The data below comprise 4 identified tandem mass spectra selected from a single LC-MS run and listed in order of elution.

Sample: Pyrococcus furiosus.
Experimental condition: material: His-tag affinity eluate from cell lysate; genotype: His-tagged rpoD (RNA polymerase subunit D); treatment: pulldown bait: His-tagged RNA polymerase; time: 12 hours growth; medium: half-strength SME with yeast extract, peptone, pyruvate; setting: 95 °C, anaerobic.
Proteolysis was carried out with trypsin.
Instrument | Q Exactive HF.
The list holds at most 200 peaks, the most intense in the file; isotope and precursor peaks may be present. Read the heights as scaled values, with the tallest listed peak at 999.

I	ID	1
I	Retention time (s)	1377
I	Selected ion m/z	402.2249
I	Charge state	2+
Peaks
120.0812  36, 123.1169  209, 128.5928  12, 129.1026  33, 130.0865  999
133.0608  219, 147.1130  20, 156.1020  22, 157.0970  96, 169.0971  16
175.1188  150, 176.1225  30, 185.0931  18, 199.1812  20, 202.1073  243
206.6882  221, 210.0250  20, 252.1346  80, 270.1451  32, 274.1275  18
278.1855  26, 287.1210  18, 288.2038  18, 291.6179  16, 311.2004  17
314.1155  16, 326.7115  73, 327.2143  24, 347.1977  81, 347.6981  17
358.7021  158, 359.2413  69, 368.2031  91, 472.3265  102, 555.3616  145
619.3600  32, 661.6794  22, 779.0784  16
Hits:
#1 SPM(ox)IAIR (90%)
Mods: oxidation on M3 | Matched intensity: 20% | Bond coverage: 5 of 6
Labelled peaks:
ion	m/z
y1	175.1188
y5-CH4SO	555.3616
y4	472.3265
a2	157.0970
y3	359.2413
y5	619.3600
y1 13C	176.1225
b2	185.0931
y2	288.2038
b3-H2O	314.1155

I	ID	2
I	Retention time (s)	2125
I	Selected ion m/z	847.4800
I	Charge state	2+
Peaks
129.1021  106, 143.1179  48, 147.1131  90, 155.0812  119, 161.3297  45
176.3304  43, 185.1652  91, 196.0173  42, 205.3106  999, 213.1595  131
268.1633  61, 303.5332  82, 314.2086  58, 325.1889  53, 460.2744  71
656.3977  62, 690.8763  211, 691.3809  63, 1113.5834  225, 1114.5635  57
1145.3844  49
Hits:
#1 VLTPGIGAQGGSPVEALK (90%)
Mods: none | Matched intensity: 45% | Bond coverage: 6 of 17 | Protein: Orotidine 5'-phosphate decarboxylase (pyrF, Q8U1U1) | Location: 159-176
Labelled peaks:
ion	m/z
y12	1113.5834
y15^2	690.8763
b2	213.1595
y1-H2O	129.1021
a2	185.1652
y1	147.1131
y4	460.2744
y15^2 13C	691.3809
y6	656.3977
int PGI	268.1633
b3	314.2086
int PGIG	325.1889

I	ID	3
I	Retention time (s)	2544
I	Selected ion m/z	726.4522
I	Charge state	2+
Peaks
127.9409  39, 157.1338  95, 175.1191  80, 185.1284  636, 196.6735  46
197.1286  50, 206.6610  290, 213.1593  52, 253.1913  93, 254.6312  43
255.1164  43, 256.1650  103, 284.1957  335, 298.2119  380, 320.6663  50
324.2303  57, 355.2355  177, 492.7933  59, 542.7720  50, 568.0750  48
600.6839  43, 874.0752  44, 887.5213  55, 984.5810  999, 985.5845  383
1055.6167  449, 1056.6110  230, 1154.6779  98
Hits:
#1 IALVAPTATVNIIR (90%)
Mods: none | Matched intensity: 80% | Bond coverage: 6 of 13 | Protein: Aspartate carbamoyltransferase regulatory chain (pyrI, Q8U374) | Location: 73-86
Labelled peaks:
ion	m/z
y9	984.5810
b2	185.1284
y10	1055.6167
y9 13C	985.5845
b3	298.2119
int ALV	284.1957
y10 13C	1056.6110
int ALVA	355.2355
y11	1154.6779
a2	157.1338
y1	175.1191
y9^2	492.7933
y8	887.5213
int LV	213.1593

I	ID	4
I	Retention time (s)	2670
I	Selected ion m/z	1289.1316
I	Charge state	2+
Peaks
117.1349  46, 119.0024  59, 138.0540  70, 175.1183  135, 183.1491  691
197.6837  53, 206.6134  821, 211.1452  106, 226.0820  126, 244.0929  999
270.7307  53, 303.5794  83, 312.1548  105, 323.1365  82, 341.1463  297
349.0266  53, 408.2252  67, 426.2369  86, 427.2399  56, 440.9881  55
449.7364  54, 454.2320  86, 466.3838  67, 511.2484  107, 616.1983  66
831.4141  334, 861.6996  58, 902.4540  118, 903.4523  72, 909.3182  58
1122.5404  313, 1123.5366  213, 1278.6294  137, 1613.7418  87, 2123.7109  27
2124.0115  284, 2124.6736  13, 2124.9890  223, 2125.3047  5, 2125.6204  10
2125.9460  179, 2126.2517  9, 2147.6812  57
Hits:
#1 ENPIPLANDTSFGVGYAPLSETER (90%)
Mods: none | Matched intensity: 63% | Bond coverage: 8 of 23 | Protein: S-adenosylmethionine synthase (mat, Q8TZW1) | Location: 151-174
Labelled peaks:
ion	m/z
b2	244.0929
int PI-CO	183.1491
y7	831.4141
y10	1122.5404
b3	341.1463
y20	2124.0115
y10 13C	1123.5366
y12	1278.6294
y1	175.1183
b2-H2O	226.0820
y8	902.4540
int PLAND	511.2484
int PI	211.1452
b4	454.2320
a4	426.2369
b3-H2O	323.1365
y8 13C	903.4523